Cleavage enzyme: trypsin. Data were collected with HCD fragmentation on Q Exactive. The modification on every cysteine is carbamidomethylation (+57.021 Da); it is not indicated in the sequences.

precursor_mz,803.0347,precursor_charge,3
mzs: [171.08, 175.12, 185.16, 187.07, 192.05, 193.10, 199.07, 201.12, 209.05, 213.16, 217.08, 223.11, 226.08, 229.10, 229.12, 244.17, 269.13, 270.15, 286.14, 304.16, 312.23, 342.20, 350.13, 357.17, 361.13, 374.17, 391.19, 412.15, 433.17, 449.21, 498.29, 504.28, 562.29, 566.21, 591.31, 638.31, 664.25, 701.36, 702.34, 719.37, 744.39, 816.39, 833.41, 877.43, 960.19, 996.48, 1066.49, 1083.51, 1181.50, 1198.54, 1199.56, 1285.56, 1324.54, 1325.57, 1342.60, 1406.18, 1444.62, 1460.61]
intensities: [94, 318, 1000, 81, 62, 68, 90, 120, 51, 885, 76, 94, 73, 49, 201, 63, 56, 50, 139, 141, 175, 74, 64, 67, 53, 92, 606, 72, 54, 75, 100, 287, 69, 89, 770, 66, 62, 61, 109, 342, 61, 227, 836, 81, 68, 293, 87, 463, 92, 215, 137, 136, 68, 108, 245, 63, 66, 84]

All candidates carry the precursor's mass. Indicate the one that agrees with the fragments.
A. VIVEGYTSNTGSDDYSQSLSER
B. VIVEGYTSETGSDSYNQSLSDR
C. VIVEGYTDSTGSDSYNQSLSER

VIVEGYTDSTGSDSYNQSLSER, candidate C. Matching b and y ions: 10 for A, 4 for B and 16 for C.

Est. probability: 0.99
Assignments: 175.12 (y1) | 185.16 (a2) | 187.07 (int(EG)) | 199.07 (int(TD-H2O)) | 201.12 (int(SL)) | 213.16 (b2) | 217.08 (int(TD)) | 229.12 (int(VE)) | 286.14 (int(VEG)) | 304.16 (y2) | 312.23 (b3) | 342.20 (int(IVE)) | 350.13 (int(EGY)) | 361.13 (int(DSTG)) | 374.17 (y3-NH3) | 391.19 (y3) | 498.29 (b5) | 504.28 (y4) | 591.31 (y5) | 701.36 (y6-H2O) | 702.34 (y6-NH3) | 719.37 (y6) | 744.39 (b7-H2O) | 816.39 (y7-NH3) | 833.41 (y7) | 877.43 (b8) | 996.48 (y8) | 1066.49 (y9-NH3) | 1083.51 (y9) | 1181.50 (y10-NH3) | 1198.54 (y10) | 1285.56 (y11) | 1325.57 (y12-NH3) | 1342.60 (y12)